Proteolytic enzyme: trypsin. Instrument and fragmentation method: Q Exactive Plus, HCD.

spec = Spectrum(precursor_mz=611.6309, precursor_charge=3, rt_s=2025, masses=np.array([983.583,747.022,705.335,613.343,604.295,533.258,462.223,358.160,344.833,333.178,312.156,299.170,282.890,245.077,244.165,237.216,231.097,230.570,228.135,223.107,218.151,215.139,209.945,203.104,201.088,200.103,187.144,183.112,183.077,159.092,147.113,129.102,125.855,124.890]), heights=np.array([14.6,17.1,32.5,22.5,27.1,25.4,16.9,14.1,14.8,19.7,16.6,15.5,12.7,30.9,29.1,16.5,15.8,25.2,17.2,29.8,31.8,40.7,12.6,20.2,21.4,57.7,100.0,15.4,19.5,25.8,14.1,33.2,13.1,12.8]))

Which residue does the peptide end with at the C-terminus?
K = lysine.

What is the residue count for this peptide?
17 residues.

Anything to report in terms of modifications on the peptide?
None to report.

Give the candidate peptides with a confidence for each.
AQVTELEDELTAAEDAK
Reliability: secure, 99%

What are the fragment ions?
129.102: y1-H2O, 147.113: y1, 183.077: b2-NH3, 200.103: b2, 218.151: y2, 299.170: b3, 333.178: y3, 358.160: internal LED, 462.223: y4, 533.258: y5, 604.295: y6, 705.335: y7

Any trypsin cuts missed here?
None present.

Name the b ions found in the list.
b2 and b3.